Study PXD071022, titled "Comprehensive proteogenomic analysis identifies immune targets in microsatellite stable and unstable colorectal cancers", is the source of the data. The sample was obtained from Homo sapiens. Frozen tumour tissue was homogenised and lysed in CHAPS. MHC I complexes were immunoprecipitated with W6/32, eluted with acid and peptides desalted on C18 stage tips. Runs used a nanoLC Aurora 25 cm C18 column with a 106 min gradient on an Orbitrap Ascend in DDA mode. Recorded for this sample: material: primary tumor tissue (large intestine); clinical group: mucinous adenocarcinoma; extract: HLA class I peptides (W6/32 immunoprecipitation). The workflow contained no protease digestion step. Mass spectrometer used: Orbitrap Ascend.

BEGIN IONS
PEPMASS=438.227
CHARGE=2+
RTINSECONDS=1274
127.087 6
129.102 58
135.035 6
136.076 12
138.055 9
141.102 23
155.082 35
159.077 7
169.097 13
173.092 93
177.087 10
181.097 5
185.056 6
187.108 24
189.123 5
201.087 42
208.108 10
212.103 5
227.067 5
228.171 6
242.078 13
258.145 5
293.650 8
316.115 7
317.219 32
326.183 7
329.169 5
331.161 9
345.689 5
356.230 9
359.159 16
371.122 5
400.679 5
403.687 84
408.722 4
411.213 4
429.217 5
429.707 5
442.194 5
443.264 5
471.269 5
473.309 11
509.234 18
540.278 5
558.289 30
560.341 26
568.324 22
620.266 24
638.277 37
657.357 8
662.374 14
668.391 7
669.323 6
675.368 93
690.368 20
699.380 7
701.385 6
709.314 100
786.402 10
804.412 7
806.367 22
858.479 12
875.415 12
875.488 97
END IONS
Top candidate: AEDSGVKAV - 0.99
Backbone bonds with an ion: 6 of 8 | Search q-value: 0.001 | Protein match: Transforming acidic coiled-coil-containing protein 2 (TACC2, O95359) | Protein's organism: Homo sapiens
Interpreted peaks:
| m/z | ion |
|---|---|
| 173.09 | a2 |
| 189.12 | y2 |
| 201.09 | b2 |
| 316.12 | b3 |
| 317.22 | y3 |
| 356.23 | GVKA internal |
| 359.16 | DSGV internal |
| 473.31 | y5 |
| 560.34 | y6 |
| 657.36 | y7-H2O |
| 669.32 | b7-H2O |
| 675.37 | y7 |
| 786.40 | y8-H2O |
| 804.41 | y8 |